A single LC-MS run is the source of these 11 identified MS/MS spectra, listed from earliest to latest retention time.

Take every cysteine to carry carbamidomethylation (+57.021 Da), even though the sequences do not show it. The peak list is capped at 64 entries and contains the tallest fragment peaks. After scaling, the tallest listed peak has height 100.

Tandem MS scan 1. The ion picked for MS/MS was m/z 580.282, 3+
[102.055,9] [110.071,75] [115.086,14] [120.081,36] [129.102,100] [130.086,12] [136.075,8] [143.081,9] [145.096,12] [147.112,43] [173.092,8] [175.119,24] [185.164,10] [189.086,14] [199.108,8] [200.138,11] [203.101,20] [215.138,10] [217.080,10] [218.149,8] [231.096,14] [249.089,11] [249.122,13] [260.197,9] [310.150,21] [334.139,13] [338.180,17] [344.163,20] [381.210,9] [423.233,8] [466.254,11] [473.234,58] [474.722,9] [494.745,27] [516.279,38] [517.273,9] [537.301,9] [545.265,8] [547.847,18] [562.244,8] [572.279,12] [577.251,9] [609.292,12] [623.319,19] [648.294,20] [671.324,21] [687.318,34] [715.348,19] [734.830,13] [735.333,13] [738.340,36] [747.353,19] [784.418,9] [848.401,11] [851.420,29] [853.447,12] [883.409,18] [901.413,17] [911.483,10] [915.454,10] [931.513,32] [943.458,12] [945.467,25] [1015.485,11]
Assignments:
  175.119 y(1)
  687.318 y(6)
  344.163 y(6)(2+)
  734.830 y(13)(2+)
  143.081 b(2)
  784.418 b(8)
  915.454 b(9)
  623.319 y(6)-CH4SO
  115.086 a(2)
  110.071 imm(H)
  735.333 y(13)(2+) M+1
Candidate: AAKDDALVMHPGPM[+15.9949]NR
Reliability: fairly high, 85%
Close rivals: something unlisted, very low, 15%
Elemental formula: C72H119N23O23S2
Calculated mass: 1737.8291 Da
Measured neutral mass: 1737.824 Da

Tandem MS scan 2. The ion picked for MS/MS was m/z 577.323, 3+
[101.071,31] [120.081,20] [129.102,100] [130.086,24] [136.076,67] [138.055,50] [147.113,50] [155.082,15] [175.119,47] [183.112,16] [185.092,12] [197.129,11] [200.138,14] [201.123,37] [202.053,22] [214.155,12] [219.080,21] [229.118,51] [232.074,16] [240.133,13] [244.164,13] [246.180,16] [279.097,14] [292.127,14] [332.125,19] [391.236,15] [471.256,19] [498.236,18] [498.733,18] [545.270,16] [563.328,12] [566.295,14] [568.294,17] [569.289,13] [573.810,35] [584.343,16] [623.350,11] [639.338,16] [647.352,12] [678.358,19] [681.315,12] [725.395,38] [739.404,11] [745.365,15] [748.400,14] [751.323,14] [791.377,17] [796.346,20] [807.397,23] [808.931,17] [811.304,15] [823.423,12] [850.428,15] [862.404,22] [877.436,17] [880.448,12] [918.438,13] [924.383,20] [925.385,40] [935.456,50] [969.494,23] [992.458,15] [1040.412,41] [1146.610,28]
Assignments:
  147.113 y(1)
  850.428 y(7)
  1146.610 y(10)
  573.810 y(10)(2+)
  623.350 y(11)(2+)
  808.931 y(14)(2+)
  229.118 b(2)
  584.343 b(5)
  129.102 y(1)-H2O
  130.086 y(1)-NH3
  201.123 a(2)
  471.256 DQKV internal
  101.071 imm(Q)
  120.081 imm(F)
Candidate: IDQKVPAKEQFDAIK
Reliability: fairly high, 90%
Elemental formula: C78H128N20O24
Calculated mass: 1728.9410 Da
Measured neutral mass: 1728.947 Da
Probably mixed in: AM[+15.9949]QEDAAVFR, 2+, precursor 577.27. Ions: y(1) 175.119, b(2) 219.080, y(5) 563.328, y(6) 678.358, y(7) 807.397, y(8) 935.456

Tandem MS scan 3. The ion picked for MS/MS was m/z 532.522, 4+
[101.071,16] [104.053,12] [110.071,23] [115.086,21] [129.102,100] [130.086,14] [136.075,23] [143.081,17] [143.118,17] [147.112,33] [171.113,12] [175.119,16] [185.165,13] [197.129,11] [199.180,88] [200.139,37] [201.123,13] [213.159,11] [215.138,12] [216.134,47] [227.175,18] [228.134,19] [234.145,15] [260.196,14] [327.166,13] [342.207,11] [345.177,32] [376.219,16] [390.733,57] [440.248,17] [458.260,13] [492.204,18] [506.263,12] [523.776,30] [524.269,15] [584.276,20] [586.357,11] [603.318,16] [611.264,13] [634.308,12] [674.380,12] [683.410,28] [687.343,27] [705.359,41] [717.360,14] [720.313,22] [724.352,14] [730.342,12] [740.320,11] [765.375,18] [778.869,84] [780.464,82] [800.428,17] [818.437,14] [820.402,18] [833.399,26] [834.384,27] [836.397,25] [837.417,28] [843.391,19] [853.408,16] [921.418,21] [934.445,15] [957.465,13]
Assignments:
  147.112 y(1)
  234.145 y(2)
  376.219 y(4)
  820.402 y(8)
  957.465 y(9)
  730.342 y(14)(2+)
  778.869 y(15)(2+)
  843.391 y(16)(2+)
  634.308 y(18)(3+)
  227.175 b(2)
  129.102 y(1)-H2O
  130.086 y(1)-NH3
  216.134 y(2)-H2O
  834.384 y(16)-H2O(2+)
  199.180 a(2)
  327.166 SKE-H2O internal
  345.177 SKE internal
  458.260 ISKE internal
  110.071 imm(H)
Candidate: IISKEPSGAWTHDITDAASK
Reliability: fairly high, 90%
Elemental formula: C93H147N25O32
Calculated mass: 2126.0644 Da
Measured neutral mass: 2126.059 Da
Probably mixed in: QPDPAPVIPPPVDKK, 3+, precursor 533.30. Ions: y(5) 586.357, y(6) 683.410, b(7) 705.359, y(7) 780.464, b(8) 818.437

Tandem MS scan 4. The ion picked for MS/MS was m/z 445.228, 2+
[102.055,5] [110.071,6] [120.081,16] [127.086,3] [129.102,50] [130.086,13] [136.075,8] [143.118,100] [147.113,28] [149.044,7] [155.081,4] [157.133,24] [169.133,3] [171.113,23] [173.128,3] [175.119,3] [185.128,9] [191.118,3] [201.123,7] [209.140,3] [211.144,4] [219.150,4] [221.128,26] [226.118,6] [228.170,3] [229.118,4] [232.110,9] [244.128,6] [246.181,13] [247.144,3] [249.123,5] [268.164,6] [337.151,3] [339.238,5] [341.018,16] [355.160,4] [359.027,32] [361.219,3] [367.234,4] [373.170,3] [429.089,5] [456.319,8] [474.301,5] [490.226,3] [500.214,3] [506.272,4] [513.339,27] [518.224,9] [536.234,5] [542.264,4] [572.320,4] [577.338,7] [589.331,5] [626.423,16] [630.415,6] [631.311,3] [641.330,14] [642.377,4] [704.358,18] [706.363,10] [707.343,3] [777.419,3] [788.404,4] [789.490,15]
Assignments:
  147.113 y(1)
  542.264 y(4)
  641.330 y(5)
  788.404 y(6)
  249.123 b(2)
  129.102 y(1)-H2O
  130.086 y(1)-NH3
  577.338 y(5)-CH4SO
  221.128 a(2)
  120.081 imm(F)
Candidate: TFVM[+15.9949]FTK
Reliability: high, 98%
Elemental formula: C42H64N8O11S
Calculated mass: 888.4415 Da
Measured neutral mass: 888.441 Da
Probably mixed in: AVEDKYIGPLVK, 3+, precursor 444.59. Ions: b(2) 171.113, y(2) 246.181, y(4) 456.319, y(5) 513.339, y(6) 626.423, y(7) 789.490

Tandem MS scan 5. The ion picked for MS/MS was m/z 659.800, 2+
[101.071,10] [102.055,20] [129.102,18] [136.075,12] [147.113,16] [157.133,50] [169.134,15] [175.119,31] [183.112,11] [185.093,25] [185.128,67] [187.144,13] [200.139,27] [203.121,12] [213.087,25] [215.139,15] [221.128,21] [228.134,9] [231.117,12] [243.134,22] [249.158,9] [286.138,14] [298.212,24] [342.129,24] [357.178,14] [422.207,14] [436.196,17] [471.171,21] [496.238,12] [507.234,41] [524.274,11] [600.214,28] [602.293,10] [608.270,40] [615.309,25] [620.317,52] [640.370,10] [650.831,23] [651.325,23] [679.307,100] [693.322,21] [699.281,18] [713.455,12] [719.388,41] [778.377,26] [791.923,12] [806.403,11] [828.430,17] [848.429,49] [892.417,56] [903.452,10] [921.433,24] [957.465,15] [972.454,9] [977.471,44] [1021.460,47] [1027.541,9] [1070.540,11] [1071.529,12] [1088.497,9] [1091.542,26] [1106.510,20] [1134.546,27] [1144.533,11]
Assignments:
  175.119 y(1)
  436.196 y(3)
  507.234 y(4)
  620.317 y(5)
  719.388 y(6)
  848.429 y(7)
  977.471 y(8)
  1106.510 y(9)
  213.087 b(2)
  342.129 b(3)
  471.171 b(4)
  600.214 b(5)
  699.281 b(6)
  1088.497 y(9)-H2O
  185.093 a(2)
  102.055 imm(E)
Candidate: DPEEEVLATCR
Reliability: high, 99%
Elemental formula: C53H87N15O22S
Calculated mass: 1317.5871 Da
Measured neutral mass: 1317.585 Da
Probably mixed in: ALLENVAGEM[+15.9949]GAK, 2+, precursor 659.84. Ions: y(1) 147.113, b(2) 185.128, b(3) 298.212, y(4) 422.207, y(6) 608.270, y(7) 679.307, y(8) 778.377, y(9) 892.417, y(10) 1021.460, y(11) 1134.546

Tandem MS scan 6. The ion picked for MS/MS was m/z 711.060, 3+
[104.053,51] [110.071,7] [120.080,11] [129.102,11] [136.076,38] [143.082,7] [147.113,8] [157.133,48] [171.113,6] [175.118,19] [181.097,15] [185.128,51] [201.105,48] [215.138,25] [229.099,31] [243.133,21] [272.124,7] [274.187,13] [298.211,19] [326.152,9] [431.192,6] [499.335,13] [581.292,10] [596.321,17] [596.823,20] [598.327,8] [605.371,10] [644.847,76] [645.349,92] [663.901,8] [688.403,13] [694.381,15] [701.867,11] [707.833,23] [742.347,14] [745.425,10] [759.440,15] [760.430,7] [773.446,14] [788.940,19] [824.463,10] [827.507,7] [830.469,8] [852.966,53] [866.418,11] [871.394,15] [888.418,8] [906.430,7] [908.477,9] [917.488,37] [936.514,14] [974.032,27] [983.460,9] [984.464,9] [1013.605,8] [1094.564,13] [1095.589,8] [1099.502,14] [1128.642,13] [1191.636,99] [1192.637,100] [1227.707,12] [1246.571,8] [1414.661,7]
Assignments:
  175.118 y(1)
  499.335 y(4)
  827.507 y(7)
  1013.605 y(9)
  1128.642 y(10)
  1227.707 y(11)
  745.425 y(13)(2+)
  788.940 y(14)(2+)
  824.463 y(15)(2+)
  852.966 y(16)(2+)
  917.488 y(17)(2+)
  974.032 y(18)(2+)
  185.128 b(2)
  298.211 b(3)
  908.477 y(17)-H2O(2+)
  157.133 a(2)
  136.076 imm(Y)
Candidate: ALLEGASYVVDSVEAKPVKR
Reliability: high, 99%
Elemental formula: C95H159N25O30
Calculated mass: 2130.1685 Da
Measured neutral mass: 2130.158 Da
Probably mixed in: LGYAEADPAFDIEGNDTAHK, 3+, precursor 711.99. Ions: y(1) 147.113, b(2) 171.113, y(7) 742.347, y(8) 871.394, y(10) 1099.502, y(11) 1246.571, y(13) 1414.661

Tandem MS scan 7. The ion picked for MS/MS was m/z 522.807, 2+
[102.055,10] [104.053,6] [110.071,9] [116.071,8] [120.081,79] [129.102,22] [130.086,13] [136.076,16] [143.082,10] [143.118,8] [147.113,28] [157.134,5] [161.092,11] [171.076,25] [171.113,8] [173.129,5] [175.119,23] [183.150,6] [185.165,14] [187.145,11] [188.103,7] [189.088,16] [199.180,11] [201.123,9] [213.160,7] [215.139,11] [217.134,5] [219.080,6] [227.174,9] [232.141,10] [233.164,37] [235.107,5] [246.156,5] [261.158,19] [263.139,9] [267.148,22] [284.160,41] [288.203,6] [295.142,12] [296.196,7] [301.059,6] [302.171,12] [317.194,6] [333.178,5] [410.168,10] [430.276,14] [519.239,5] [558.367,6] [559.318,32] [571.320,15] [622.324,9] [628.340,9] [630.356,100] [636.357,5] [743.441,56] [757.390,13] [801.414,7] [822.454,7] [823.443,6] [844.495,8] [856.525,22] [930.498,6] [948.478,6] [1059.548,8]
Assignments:
  175.119 y(1)
  246.156 y(2)
  317.194 y(3)
  430.276 y(4)
  559.318 y(5)
  630.356 y(6)
  743.441 y(7)
  856.525 y(8)
  189.088 b(2)
  302.171 b(3)
  171.076 b(2)-H2O
  284.160 b(3)-H2O
  161.092 a(2)
  102.055 imm(E)
Candidate: STLLAELAAR
Reliability: high, 99%
Elemental formula: C45H81N13O15
Calculated mass: 1043.5975 Da
Measured neutral mass: 1043.599 Da

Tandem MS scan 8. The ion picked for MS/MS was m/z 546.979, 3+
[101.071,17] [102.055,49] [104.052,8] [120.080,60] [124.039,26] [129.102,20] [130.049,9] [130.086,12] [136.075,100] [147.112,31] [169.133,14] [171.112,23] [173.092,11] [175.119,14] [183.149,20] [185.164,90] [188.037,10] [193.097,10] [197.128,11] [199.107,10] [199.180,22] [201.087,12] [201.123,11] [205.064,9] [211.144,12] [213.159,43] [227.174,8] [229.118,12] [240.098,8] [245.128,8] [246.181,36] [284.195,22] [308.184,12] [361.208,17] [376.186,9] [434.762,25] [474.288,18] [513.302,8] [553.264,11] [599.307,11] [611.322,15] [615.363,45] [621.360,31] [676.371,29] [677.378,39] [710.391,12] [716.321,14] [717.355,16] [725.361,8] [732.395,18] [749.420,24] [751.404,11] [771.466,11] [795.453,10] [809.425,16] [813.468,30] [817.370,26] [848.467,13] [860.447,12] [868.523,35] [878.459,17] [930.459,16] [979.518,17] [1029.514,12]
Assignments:
  175.119 y(1)
  615.363 y(5)
  308.184 y(5)(2+)
  813.468 y(7)
  213.159 b(2)
  284.195 b(3)
  513.302 b(6)
  795.453 y(7)-H2O
  185.164 a(2)
  102.055 imm(E)
  120.080 imm(F)
Candidate: LVAGTALEAPTPVFPR
Reliability: fairly high, 90%
Elemental formula: C76H123N19O21
Calculated mass: 1637.9141 Da
Measured neutral mass: 1637.915 Da
Probably mixed in: LVEAEGYEQFLDVK, 3+, precursor 547.28. Ions: y(1) 147.112, y(2) 246.181, y(3) 361.208, y(4) 474.288, b(6) 599.307, y(5) 621.360, y(6) 749.420, y(7) 878.459

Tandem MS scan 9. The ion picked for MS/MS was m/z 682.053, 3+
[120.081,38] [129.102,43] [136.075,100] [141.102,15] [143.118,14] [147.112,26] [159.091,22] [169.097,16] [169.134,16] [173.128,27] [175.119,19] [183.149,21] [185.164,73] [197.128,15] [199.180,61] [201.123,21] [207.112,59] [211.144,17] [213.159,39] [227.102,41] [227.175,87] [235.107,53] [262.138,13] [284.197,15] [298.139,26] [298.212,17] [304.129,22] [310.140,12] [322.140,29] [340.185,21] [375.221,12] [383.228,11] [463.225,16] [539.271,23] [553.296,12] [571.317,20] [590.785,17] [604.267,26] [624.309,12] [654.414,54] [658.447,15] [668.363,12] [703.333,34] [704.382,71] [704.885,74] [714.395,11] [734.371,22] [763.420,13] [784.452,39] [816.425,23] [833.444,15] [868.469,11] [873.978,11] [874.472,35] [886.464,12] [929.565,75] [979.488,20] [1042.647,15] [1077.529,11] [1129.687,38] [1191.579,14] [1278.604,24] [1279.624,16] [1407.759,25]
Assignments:
  147.112 y(1)
  784.452 y(7)
  1407.759 y(12)
  704.382 y(12)(2+)
  873.978 y(15)(2+)
  227.175 b(2)
  298.212 b(3)
  129.102 y(1)-H2O
  201.123 y(2)-NH3
  199.180 a(2)
  298.139 APE internal
  310.140 PPD internal
  340.185 PEI internal
  624.309 PPDWK internal
  159.091 imm(W)
  704.885 y(12)(2+) M+1
Candidate: LLAPEIPPDWKPLVEQAK
Reliability: fairly high, 90%
Elemental formula: C97H154N22O26
Calculated mass: 2043.1405 Da
Measured neutral mass: 2043.137 Da
Probably mixed in: VLAATDPVSGGPM[+15.9949]VDMILDK, 3+, precursor 682.35. Ions: b(2) 213.159, y(2) 262.138, b(3) 284.197, y(3) 375.221, b(7) 668.363, y(6) 734.371, y(7) 833.444, y(9) 1077.529, y(11) 1191.579, y(12) 1278.604

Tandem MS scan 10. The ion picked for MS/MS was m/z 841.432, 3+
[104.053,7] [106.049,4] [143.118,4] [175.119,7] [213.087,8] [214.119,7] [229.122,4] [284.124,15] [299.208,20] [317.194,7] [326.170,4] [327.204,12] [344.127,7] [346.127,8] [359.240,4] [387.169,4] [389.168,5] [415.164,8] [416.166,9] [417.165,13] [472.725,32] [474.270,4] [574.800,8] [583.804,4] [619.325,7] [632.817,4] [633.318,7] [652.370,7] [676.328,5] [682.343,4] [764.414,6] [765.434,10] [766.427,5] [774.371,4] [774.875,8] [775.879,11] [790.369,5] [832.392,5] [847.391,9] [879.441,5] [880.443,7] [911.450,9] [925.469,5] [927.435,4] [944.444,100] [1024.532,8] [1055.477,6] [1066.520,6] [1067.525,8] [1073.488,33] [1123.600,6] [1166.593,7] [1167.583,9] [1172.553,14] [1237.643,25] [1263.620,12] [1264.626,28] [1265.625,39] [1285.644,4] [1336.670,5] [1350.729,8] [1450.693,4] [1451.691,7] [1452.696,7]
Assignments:
  175.119 y(1)
  359.240 y(3)
  474.270 y(4)
  676.328 y(6)
  790.369 y(7)
  847.391 y(8)
  944.444 y(9)
  472.725 y(9)(2+)
  1073.488 y(10)
  1172.553 y(11)
  1285.644 y(12)
  214.119 b(3)
  327.204 b(4)
  652.370 b(7)
  1237.643 b(14)
  1350.729 b(15)
  229.122 y(4)-NH3(2+)
  1055.477 y(10)-H2O
  299.208 a(4)
  284.124 EPG internal
  326.170 PEV internal
Candidate: VGGIPEVLGADSAALVEPGNSDDLAR
Reliability: high, 99%
Elemental formula: C107H176N30O40
Calculated mass: 2521.2660 Da
Measured neutral mass: 2521.274 Da

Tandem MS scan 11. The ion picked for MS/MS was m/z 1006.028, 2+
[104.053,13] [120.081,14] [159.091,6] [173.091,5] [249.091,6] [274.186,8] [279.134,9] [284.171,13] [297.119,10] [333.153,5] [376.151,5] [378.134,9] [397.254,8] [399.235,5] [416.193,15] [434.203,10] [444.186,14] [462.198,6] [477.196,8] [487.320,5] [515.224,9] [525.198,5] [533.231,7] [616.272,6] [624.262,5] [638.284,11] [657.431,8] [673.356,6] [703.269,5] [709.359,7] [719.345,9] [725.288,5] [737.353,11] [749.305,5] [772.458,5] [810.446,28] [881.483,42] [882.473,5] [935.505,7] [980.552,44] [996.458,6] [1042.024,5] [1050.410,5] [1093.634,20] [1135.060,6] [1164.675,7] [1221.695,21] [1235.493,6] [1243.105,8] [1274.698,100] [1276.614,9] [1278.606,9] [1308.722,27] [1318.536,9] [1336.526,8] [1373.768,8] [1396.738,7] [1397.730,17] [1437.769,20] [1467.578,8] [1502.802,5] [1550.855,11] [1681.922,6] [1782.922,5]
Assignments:
  487.320 y(4)
  657.431 y(6)
  772.458 y(7)
  935.505 y(8)
  1274.698 y(11)
  1373.768 y(12)
  1502.802 y(13)
  638.284 b(5)
  737.353 b(6)
  673.356 b(6)-CH4SO
  719.345 b(6)-H2O
  709.359 a(6)
  376.151 M[+15.9949]EV internal
  378.134 TM[+15.9949]E internal
  525.198 FTM[+15.9949]E internal
  104.053 imm(M)
  120.081 imm(F)
Candidate: LFTM[+15.9949]EVPEIYDGIIQVK
Reliability: fairly high, 90%
Elemental formula: C93H147N19O28S
Calculated mass: 2010.0384 Da
Measured neutral mass: 2010.041 Da
Probably mixed in: EAGGFATDWDGGATMLESGAIVAGNEIIHK, 3+, precursor 1006.47. Ions: y(2) 284.171, y(3) 397.254, b(5) 462.198, b(6) 533.231, b(8) 749.305, y(7) 810.446, y(8) 881.483, y(9) 980.552, b(10) 1050.410, y(10) 1093.634, y(11) 1164.675, y(12) 1221.695, b(13) 1235.493, y(13) 1308.722, y(14) 1437.769, b(15) 1467.578, y(15) 1550.855

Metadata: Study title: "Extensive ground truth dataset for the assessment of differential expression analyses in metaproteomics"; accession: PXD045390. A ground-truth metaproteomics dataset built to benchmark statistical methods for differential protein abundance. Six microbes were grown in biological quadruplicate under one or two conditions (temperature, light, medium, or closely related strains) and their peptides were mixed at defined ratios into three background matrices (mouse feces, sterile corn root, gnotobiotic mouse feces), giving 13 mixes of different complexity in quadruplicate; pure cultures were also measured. The protease here was trypsin. MS2 spectra: HCD, acquired on Orbitrap Exploris 480.